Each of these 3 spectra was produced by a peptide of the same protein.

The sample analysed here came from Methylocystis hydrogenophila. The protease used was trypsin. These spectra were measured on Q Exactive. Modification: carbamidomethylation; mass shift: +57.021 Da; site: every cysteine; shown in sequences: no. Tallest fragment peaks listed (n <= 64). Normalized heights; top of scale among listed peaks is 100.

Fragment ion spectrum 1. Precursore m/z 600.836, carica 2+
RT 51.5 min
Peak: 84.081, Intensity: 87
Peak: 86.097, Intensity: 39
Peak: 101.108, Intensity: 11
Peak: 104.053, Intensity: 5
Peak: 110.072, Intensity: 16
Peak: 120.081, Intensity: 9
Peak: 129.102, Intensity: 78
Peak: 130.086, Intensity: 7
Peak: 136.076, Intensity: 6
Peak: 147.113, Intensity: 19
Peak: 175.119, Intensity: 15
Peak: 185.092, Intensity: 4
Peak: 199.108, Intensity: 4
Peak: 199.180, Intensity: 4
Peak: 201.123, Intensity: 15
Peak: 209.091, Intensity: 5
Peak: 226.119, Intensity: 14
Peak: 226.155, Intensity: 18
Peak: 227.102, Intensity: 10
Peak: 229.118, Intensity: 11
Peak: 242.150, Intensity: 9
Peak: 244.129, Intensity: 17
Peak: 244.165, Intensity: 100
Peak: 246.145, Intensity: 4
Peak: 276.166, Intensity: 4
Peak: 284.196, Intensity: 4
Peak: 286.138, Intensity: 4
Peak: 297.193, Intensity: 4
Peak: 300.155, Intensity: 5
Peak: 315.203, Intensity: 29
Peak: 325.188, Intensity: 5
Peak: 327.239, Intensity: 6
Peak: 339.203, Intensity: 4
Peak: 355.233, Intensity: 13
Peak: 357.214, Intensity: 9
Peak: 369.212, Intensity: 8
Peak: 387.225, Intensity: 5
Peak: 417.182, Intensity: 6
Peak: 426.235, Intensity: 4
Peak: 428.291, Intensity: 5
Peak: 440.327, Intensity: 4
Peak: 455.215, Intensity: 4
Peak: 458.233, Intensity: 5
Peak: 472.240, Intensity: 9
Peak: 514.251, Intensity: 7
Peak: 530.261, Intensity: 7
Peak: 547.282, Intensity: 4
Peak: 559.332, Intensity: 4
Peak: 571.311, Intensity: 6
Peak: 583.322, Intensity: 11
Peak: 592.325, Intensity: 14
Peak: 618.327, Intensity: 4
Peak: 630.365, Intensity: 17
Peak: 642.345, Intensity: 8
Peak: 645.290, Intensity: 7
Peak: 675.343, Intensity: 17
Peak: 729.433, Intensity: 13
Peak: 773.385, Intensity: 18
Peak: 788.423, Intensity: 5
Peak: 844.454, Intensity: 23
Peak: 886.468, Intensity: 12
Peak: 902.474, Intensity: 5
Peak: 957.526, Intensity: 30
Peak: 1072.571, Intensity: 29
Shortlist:
1. KDIDVAMIAPK: 0.99
Interpreted peaks: imm(K-NH3) = 84.081, imm(L/I) = 86.097, a1 = 101.108, imm(M) = 104.053, y1-H2O = 129.102, y1-NH3 = 130.086, y1 = 147.113, int DI-CO = 201.123, b2-H2O = 226.119, y2-H2O = 226.155, b2-NH3 = 227.102, int DI = 229.118, b2 = 244.129, y2 = 244.165, int DVA = 286.138, y3-H2O = 297.193, y3 = 315.203, b3-H2O = 339.203, b3 = 357.214, int DVAM = 417.182, y4 = 428.291, b4-NH3 = 455.215, b4 = 472.240, y5 = 559.332, b5 = 571.311, parent-NH3(2+) = 592.325, y6 = 630.365, b6 = 642.345, y7 = 729.433, b7 = 773.385, y8 = 844.454, b8 = 886.468, y10 = 1072.571

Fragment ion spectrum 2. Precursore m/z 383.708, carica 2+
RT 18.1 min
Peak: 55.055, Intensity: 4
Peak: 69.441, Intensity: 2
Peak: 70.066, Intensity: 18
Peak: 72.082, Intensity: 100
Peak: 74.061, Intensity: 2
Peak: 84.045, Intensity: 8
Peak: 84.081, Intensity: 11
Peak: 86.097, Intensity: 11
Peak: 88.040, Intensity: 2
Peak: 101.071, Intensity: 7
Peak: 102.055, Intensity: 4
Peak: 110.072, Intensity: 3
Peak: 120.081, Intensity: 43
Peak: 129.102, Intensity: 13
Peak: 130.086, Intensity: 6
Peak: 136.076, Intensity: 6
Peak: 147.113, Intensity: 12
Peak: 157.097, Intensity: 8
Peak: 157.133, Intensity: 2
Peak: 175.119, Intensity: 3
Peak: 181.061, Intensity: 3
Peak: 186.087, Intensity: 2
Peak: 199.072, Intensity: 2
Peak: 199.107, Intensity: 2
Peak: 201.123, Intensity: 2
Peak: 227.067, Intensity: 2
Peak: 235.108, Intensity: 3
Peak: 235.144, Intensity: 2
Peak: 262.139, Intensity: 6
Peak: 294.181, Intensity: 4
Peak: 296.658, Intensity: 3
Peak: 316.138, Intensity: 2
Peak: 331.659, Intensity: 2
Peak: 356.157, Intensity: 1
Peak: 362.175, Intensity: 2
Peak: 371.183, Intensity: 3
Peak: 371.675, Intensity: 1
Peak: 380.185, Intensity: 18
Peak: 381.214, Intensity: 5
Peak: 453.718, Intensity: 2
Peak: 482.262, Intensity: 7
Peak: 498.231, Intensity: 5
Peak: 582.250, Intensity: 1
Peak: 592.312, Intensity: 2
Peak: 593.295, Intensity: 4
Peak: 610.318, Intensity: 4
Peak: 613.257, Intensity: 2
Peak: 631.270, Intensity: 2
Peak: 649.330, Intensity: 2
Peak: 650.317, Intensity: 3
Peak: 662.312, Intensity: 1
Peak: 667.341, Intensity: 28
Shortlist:
1. VGQTSFK: 0.99
Interpreted peaks: imm(V) = 72.082, imm(T) = 74.061, imm(Q-NH3) = 84.045, imm(K-NH3) = 84.081, imm(Q) = 101.071, imm(F) = 120.081, a2 = 129.102, y1-NH3 = 130.086, y1 = 147.113, b2 = 157.097, int GQ = 186.087, int SF = 235.108, y2 = 294.181, y5-H2O(2+) = 296.658, y3 = 381.214, y4 = 482.262, y5-H2O = 592.312, y5-NH3 = 593.295, y5 = 610.318, y6-H2O = 649.330, y6-NH3 = 650.317, y6 = 667.341

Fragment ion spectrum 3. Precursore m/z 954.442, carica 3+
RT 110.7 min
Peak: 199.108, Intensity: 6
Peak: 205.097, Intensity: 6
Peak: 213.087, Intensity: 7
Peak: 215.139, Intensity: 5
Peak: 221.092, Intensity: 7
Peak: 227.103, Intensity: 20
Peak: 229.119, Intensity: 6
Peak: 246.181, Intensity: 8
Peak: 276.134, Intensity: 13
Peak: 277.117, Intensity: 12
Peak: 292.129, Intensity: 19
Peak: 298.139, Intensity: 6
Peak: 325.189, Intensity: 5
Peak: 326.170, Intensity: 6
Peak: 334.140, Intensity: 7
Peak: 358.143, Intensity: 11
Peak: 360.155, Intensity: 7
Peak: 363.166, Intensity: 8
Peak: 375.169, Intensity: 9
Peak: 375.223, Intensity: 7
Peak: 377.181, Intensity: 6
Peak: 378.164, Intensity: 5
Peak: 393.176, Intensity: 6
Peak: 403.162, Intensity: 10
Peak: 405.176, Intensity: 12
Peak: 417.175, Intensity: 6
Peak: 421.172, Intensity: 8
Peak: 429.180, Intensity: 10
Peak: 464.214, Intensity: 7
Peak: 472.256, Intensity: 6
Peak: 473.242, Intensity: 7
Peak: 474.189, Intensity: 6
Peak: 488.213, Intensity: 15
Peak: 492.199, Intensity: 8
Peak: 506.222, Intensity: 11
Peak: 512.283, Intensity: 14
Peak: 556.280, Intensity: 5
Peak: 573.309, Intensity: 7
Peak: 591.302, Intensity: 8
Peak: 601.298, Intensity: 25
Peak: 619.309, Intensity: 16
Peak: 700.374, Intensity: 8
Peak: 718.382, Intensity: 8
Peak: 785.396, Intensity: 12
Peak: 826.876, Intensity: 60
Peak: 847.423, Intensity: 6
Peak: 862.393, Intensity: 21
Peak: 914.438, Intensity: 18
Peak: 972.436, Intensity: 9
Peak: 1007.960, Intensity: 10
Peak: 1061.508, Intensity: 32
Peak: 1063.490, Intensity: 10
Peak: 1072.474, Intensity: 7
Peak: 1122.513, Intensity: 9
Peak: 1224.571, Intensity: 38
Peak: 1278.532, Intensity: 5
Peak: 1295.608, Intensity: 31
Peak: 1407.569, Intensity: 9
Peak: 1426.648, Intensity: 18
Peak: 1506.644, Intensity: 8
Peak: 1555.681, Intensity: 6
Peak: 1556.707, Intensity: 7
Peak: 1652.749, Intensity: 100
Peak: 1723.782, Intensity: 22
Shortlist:
1. AGFETLVEAGYAPEMAYFECLHEVK: 0.99
Interpreted peaks: int PE-CO = 199.108, int GF = 205.097, int TL = 215.139, int GY = 221.092, int PE = 227.103, int VE = 229.119, y2 = 246.181, b3 = 276.134, int FE = 277.117, int AGY = 292.129, int APE = 298.139, int GFE = 334.140, int PEM = 358.143, int FET-H2O = 360.155, int AGYA = 363.166, y3 = 375.223, a4 = 377.181, int FET = 378.164, int ECL = 403.162, b4 = 405.176, int EAGY = 421.172, int APEM = 429.180, b5-H2O = 488.213, b5 = 506.222, y4 = 512.283, b6-H2O = 601.298, b6 = 619.309, b7 = 718.382, y6 = 785.396, y13(2+) = 826.876, b8 = 847.423, y14(2+) = 862.393, y7 = 914.438, y16(2+) = 972.436, y17(2+) = 1007.960, y8 = 1061.508, y18(2+) = 1072.474, y9 = 1224.571, y10 = 1295.608, y11 = 1426.648, y12 = 1555.681, y13 = 1652.749, y14 = 1723.782

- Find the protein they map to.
  Ketol-acid reductoisomerase (NADP(+)) (ilvC, A0A3G8MA55, Methylocystis rosea).

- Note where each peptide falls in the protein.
  KDIDVAMIAPK (121-131), AGFETLVEAGYAPEMAYFECLHEVK (209-233), VGQTSFK (297-303).

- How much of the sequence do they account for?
  43 of 339 residues (13%).